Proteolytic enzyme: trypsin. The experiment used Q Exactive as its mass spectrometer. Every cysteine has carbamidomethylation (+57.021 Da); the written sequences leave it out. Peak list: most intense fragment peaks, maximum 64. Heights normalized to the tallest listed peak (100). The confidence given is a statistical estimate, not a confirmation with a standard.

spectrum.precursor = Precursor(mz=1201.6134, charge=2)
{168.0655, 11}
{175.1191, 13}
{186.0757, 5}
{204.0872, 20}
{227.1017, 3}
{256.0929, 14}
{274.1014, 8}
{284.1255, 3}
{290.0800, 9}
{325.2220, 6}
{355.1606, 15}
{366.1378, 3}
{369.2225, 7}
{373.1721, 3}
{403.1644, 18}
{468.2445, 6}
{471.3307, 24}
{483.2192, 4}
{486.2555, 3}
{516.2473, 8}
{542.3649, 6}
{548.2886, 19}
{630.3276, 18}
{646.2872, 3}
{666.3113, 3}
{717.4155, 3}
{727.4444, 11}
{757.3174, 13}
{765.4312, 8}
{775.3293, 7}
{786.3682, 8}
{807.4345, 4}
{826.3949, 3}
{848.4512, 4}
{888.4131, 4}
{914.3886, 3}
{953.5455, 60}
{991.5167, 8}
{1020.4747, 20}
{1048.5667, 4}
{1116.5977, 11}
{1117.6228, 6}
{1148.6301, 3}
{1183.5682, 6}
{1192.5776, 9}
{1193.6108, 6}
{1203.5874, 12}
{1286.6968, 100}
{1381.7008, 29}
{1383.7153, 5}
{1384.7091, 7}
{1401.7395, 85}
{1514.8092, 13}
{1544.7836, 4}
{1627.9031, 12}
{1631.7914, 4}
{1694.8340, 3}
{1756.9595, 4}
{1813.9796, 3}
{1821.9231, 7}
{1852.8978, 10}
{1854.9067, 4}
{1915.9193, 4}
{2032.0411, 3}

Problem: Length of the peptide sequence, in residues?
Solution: Length: 22 residues.

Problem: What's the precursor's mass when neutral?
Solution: M = (m/z − 1.00728) × 2 = 2401.212 Da.

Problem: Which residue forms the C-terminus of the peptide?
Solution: Lysine, i.e. K.

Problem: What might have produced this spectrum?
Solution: DGTVLCELIN(+0.98)GLYPEGQAPVKK (99%)

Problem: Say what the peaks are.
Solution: y4 (471.3307), y5 (542.3649), y7 (727.4444), y9 (953.5455), y10 (1116.5977), y12 (1286.6968), y13 (1401.7395), y14 (1514.8092), y15 (1627.9031), y16 (1756.9595), b3 (274.1014), b4 (373.1721), b5 (486.2555), b6 (646.2872), b7 (775.3293), b8 (888.4131), y13-H2O (1383.7153), y13-NH3 (1384.7091), b3-H2O (256.0929), b4-H2O (355.1606), b5-H2O (468.2445), b7-H2O (757.3174), internal-PE (227.1017), internal-PEG (284.1255), internal-CE (290.0800), internal-PVK (325.2220), internal-LCE (403.1644), internal-PEGQA (483.2192), internal-LCEL (516.2473)

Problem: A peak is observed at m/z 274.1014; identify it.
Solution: It is b3 at m/z 274.1014: the first 3 residues (DGT), charge 1+.

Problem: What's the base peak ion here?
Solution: The peak at m/z 1286.6968 comes from y12, that is, the last 12 residues (GLYPEGQAPVKK), charge 1+.

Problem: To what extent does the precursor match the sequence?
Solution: Error in ppm: -3.2 (calculated m/z 1201.6172).